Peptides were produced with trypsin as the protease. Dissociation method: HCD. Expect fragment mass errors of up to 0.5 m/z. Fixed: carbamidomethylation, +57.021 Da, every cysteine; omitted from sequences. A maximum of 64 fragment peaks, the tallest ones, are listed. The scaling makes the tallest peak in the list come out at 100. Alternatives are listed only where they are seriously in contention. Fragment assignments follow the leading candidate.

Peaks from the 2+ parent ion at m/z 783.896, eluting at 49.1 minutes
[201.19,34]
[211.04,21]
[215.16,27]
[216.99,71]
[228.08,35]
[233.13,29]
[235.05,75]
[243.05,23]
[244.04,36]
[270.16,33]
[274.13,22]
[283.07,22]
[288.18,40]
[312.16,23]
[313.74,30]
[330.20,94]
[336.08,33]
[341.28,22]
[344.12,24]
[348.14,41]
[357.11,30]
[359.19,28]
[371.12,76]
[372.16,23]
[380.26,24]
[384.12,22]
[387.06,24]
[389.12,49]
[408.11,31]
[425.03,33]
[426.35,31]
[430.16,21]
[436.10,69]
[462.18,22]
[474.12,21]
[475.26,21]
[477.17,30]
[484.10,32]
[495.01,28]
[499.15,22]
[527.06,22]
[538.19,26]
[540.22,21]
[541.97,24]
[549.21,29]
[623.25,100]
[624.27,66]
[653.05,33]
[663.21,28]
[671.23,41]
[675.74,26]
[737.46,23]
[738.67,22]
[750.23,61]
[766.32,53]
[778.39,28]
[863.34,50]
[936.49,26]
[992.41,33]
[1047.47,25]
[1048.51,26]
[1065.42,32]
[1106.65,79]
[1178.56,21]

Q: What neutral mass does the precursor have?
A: Subtract 1.00728 from the m/z and multiply the result by 2: 1565.777 Da.

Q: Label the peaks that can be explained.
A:
y3+: 436.10
y4+: 549.21
y5+: 663.21
y6+: 750.23
y7+: 863.34
y8+: 992.41
y9+: 1106.65
b2+: 201.19
b3+: 348.14
b3-H2O+: 330.20

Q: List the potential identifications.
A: ISFINEISNICEK
Probability: 99%
Next best: -

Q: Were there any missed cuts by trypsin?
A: Missed sites: 0.

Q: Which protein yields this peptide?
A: UDP-glucose 6-dehydrogenase YwqF (ywqF, P96718), residues 215 to 227.